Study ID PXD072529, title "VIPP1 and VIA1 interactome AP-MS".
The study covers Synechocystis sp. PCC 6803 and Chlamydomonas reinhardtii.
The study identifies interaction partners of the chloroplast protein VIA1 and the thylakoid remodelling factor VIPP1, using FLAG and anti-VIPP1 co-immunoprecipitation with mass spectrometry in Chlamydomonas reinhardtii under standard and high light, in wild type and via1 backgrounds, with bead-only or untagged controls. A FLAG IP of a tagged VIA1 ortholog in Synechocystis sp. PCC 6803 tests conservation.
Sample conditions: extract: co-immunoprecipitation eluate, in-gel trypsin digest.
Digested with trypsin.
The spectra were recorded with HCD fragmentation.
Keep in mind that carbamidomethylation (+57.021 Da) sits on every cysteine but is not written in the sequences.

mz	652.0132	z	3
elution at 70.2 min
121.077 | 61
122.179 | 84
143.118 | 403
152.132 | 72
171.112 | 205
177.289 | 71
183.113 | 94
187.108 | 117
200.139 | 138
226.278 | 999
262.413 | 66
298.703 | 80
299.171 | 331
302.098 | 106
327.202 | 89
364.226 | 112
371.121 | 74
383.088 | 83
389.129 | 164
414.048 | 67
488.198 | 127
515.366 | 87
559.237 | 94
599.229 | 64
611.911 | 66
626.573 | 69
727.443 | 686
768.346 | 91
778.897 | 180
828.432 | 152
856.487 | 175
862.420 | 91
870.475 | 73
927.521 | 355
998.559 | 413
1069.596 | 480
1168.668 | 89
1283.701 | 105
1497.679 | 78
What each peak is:
143.118,a2
171.112,b2
187.108,int VS
200.139,y3-17(2+)
299.171,b3
302.098,int GED
364.226,y6(2+)
389.129,int SGED
515.366,y4
727.443,y6
768.346,b8-18
778.897,y15(2+)
828.432,y16(2+)
856.487,y7
927.521,y8
998.559,y9
1069.596,y10
1168.668,y11
1283.701,y12
Match: GLQVSGEDVAAAEPDVLRK
Confidence: 99%
Chemical formula: C83H140N24O30; Theoretical neutral mass: 1953.0167 Da; Backbone bonds with an ion: 11 of 18; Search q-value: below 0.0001; Stretches of unproven order: G1-L2, S5-E7, P14-D15, V16-K19